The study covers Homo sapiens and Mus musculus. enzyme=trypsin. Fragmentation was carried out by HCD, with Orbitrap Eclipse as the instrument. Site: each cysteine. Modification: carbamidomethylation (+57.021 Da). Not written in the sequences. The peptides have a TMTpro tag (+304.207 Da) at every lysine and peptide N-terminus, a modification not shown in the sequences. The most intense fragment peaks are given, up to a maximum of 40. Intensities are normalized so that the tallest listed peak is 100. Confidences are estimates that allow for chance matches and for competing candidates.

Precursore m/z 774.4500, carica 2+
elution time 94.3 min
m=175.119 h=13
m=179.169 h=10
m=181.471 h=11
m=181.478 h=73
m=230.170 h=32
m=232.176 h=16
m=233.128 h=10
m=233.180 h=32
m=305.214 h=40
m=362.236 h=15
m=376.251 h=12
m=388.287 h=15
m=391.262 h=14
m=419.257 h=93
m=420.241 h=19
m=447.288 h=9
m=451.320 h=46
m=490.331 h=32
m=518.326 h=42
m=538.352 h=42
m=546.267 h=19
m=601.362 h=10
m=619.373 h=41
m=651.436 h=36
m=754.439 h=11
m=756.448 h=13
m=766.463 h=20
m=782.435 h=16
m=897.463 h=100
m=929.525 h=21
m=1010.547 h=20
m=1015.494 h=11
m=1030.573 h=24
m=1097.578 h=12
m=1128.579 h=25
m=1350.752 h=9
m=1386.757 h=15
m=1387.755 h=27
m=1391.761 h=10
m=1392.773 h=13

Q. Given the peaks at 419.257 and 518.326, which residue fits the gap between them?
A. The observed gap, 99.069, agrees with the residue mass of valine (V), 99.068.

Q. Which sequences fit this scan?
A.
- NVTYDLSK 99%

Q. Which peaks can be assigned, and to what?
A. 451.32 y1, 538.35 y2, 651.44 y3, 766.46 y4, 929.53 y5, 1030.57 y6, 419.26 b1, 518.33 b2, 619.37 b3, 782.44 b4, 897.46 b5, 1010.55 b6, 1097.58 b7, 601.36 b3-H2O, 391.26 a1, 490.33 a2, 754.44 a4, 305.21 tag ion

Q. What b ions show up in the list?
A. b1, b2, b3, b4, b5, b6 and b7.

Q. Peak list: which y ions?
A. y1, y2, y3, y4, y5 and y6.

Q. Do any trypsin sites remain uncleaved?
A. No missed sites.

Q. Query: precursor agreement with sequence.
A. The calculated m/z is 774.4499, so the error is +0.2 ppm.